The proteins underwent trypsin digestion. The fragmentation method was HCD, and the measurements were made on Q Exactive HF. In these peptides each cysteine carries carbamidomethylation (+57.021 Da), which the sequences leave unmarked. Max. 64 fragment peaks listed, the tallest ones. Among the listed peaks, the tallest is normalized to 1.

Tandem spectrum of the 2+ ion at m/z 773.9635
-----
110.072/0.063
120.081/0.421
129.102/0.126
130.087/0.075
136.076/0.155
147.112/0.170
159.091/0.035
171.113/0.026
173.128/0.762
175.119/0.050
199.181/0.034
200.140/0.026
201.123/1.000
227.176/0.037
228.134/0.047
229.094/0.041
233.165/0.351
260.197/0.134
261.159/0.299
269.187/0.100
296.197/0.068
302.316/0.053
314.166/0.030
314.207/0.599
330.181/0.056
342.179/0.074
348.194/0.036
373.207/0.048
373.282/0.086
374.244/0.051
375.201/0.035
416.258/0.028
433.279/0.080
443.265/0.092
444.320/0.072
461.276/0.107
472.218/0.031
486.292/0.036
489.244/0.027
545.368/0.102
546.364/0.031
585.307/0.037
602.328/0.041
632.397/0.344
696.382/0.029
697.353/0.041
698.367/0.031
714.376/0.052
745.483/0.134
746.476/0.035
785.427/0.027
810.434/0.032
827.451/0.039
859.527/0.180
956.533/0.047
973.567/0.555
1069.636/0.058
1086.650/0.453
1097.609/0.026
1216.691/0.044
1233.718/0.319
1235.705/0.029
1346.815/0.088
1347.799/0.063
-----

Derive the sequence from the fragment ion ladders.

The precursor has m/z 773.9635 and charge 2+, which gives a neutral mass of 1545.912 Da.

y series, read from the C-terminus, starting from water plus a proton (19.018):
y1 147.112: +128.094 = K
y2 260.197: +113.085 = L/I
y3 373.282: +113.085 = L/I
y4 444.320: +71.038 = A
y5 545.368: +101.048 = T
y6 632.397: +87.029 = S
y7 745.483: +113.086 = L/I
y8 859.527: +114.044 = N
y9 973.567: +114.040 = N
y10 1086.650: +113.083 = L/I
y11 1233.718: +147.068 = F
y12 1346.815: +113.097 = L/I
How far from the last y ion to MH+? 200.10 = possibly L/I + S, or T + V

With a proton (1.007) as the starting point, the b ladder from the N-terminus reads:
b2 201.123: +200.116 = possibly L/I + S, or T + V
b3 314.207: +113.084 = L/I
b4 461.276: +147.069 = F

Partial sequence: (200.116 Da)LFLNNLSTALLK. L is written for L/I.

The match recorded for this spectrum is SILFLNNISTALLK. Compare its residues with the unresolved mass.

SI accounts for the 200.116 gap (calc. 200.116).
Peptide mass: 1545.913 Da (calculated).

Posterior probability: 99%
Peak labels:
imm. F: 120.081
y1-18: 129.102
y1-17: 130.087
y1: 147.112
a2: 173.128
int(IL-28): 199.181
int(LN-28): 200.140
b2: 201.123
int(IL): 227.176
int(LN): 228.134
int(NN): 229.094
int(LF-28): 233.165
y2: 260.197
int(LF): 261.159
b3-18: 296.197
b3: 314.207
int(LNN): 342.179
int(ISTA): 373.207
y3: 373.282
int(ILF): 374.244
int(FLN): 375.201
a4: 433.279
b4-18: 443.265
y4: 444.320
b4: 461.276
int(FLNN): 489.244
y5: 545.368
y6: 632.397
y7: 745.483
b7-17: 785.427
y8: 859.527
y9-17: 956.533
y9: 973.567
y10-17: 1069.636
y10: 1086.650
y11-17: 1216.691
y11: 1233.718
y12: 1346.815